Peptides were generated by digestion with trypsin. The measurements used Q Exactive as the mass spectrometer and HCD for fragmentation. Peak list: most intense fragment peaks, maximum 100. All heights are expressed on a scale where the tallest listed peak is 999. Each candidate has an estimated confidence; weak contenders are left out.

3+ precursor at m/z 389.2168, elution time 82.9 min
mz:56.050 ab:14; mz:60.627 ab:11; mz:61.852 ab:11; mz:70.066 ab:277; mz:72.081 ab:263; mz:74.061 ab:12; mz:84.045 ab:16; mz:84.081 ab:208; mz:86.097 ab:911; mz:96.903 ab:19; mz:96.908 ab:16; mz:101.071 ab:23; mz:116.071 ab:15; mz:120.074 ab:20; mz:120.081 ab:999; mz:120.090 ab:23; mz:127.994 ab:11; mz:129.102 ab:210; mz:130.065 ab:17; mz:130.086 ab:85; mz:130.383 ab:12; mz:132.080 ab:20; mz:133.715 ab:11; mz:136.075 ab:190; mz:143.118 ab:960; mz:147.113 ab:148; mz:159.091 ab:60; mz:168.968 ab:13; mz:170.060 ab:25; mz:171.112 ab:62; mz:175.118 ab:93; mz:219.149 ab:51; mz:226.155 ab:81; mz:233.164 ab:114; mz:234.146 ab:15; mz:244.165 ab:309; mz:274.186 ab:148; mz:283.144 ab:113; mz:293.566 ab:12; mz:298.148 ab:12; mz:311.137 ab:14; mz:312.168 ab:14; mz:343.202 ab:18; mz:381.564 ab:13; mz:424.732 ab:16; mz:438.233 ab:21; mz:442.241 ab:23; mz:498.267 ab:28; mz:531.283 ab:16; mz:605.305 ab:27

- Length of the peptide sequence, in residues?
  The peptide is 10 residues long.

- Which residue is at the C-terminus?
  Lysine, K.

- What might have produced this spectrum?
  GLFYGRVEPK
Posterior probability: 0.95

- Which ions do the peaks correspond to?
  70.066 is P immonium, 72.081 is V immonium, 74.061 is y1(2+), 84.045 is E-18 immonium, 84.081 is K-17 immonium, 86.097 is L/I immonium, 120.081 is F immonium, 129.102 is y1-18, 130.086 is y1-17, 136.075 is Y immonium, 143.118 is a2, 147.113 is y1, 171.112 is b2, 226.155 is y2-18, 244.165 is y2, 283.144 is internal FY-28, 311.137 is internal FY, 343.202 is y6(2+), 424.732 is y7(2+), 442.241 is internal GRVE, 498.267 is y8(2+)

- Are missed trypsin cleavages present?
  Yes; the enzyme missed 1, after R6.